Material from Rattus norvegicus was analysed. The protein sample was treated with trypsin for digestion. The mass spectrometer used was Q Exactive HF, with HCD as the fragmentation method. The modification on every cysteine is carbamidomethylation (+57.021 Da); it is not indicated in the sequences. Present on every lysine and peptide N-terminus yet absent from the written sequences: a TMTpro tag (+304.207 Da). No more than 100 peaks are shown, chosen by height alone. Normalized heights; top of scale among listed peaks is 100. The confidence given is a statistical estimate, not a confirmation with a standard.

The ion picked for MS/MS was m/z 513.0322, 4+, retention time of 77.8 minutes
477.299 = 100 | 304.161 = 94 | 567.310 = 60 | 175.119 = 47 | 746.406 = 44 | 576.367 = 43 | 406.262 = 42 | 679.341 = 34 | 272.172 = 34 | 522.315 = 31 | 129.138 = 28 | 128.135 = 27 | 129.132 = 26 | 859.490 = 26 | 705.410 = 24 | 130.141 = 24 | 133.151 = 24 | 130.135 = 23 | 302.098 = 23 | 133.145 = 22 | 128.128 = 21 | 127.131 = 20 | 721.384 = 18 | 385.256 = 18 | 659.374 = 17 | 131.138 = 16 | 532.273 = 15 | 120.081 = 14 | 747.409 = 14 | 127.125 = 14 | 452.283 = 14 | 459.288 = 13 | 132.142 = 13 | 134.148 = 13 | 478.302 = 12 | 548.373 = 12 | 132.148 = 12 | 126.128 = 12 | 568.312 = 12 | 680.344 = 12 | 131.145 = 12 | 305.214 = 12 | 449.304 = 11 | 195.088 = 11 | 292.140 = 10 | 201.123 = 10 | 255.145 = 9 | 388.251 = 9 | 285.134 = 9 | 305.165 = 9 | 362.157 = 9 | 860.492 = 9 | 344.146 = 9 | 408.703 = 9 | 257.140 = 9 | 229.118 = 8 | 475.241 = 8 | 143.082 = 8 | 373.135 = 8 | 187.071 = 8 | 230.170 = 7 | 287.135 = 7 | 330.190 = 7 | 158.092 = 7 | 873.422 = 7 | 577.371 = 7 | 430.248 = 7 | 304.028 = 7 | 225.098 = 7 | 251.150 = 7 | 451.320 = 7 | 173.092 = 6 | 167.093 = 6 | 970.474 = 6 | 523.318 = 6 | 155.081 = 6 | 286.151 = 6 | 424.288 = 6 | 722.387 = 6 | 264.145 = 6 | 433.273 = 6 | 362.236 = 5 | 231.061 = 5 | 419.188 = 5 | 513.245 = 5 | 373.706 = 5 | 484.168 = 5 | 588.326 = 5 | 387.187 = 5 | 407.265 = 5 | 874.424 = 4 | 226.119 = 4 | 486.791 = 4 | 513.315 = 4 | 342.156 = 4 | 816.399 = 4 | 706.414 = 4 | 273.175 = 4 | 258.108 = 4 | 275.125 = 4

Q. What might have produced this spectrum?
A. TAVEAADDIISHHLPR
Chance of being right: 99%

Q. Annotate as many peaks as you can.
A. 126.128 [tag reporter], 127.125 [tag reporter], 127.131 [tag reporter], 128.128 [tag reporter], 128.135 [tag reporter], 129.132 [tag reporter], 129.138 [tag reporter], 130.135 [tag reporter], 130.141 [tag reporter], 131.138 [tag reporter], 131.145 [tag reporter], 132.142 [tag reporter], 132.148 [tag reporter], 133.145 [tag reporter], 133.151 [tag reporter], 134.148 [tag reporter], 143.082 [int AA], 158.092 [y1-NH3], 175.119 [y1], 187.071 [int AD], 201.123 [int IS], 225.098 [int SH], 229.118 [int VE], 231.061 [int DD], 251.150 [int HL], 255.145 [y2-NH3], 258.108 [int AAD], 272.172 [y2], 273.175 [y2 13C], 275.125 [int HH], 302.098 [int ADD], 305.214 [whole tag], 330.190 [y5^2], 344.146 [int DDI], 362.157 [int SHH], 373.135 [int AADD], 373.706 [y6^2], 385.256 [y3], 406.262 [b1], 407.265 [b1 13C], 430.248 [y7^2], 449.304 [a2], 459.288 [b2-H2O], 475.241 [int ISHH], 477.299 [b2], 478.302 [b2 13C], 486.791 [y8^2], 522.315 [y4], 523.318 [y4 13C], 548.373 [a3], 576.367 [b3], 577.371 [b3 13C], 659.374 [y5], 705.410 [b4], 706.414 [b4 13C], 746.406 [y6], 747.409 [y6 13C], 859.490 [y7], 860.492 [y7 13C]

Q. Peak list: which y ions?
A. y1, y2, y3, y4, y5, y6, y7 and y8.